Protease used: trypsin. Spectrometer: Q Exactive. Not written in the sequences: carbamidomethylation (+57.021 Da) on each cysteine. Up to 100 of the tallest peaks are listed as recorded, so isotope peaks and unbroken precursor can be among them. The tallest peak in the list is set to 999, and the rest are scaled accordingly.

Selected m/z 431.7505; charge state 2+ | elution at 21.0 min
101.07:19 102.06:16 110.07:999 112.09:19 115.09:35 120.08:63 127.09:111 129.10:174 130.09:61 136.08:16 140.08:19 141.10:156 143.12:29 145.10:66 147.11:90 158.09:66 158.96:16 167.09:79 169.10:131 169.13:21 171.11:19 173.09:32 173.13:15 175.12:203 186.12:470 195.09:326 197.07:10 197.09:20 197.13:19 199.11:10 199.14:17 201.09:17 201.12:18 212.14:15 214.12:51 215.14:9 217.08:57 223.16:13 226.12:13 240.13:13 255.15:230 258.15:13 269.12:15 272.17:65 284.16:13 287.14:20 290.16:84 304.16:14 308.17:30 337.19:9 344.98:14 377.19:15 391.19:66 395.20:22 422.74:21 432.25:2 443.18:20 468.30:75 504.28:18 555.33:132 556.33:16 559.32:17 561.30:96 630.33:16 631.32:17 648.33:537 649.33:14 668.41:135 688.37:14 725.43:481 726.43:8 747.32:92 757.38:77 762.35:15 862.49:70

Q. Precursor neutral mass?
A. The calculation (m/z − 1.00728) × 2 returns 861.486 Da.

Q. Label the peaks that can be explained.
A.
175.12 y1
272.17 y2
468.30 y4
555.33 y5
668.41 y6
725.43 y7
195.09 b2
308.17 b3
395.20 b4
158.09 y1-17
255.15 y2-17
290.16 b3-18
377.19 b4-18
167.09 a2
422.74 prec-18^2+
862.49 prec
143.12 internal-GI-28
169.13 internal-PV-28
171.11 internal-GI
173.13 internal-IS-28
197.13 internal-PV
201.12 internal-IS
240.13 internal-GIS-18
258.15 internal-GIS
284.16 internal-SPV
110.07 imm. H
112.09 imm. R-17
556.33 y5 iso1
726.43 y7 iso1

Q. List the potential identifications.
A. HGISPVPR
Reliability: almost certain
Other contenders: -
Probable co-eluting peptide: NVSGLSER [z=2] - b2 214.12, y2 304.16, y3 391.19, y4 504.28, y5 561.30, y6 648.33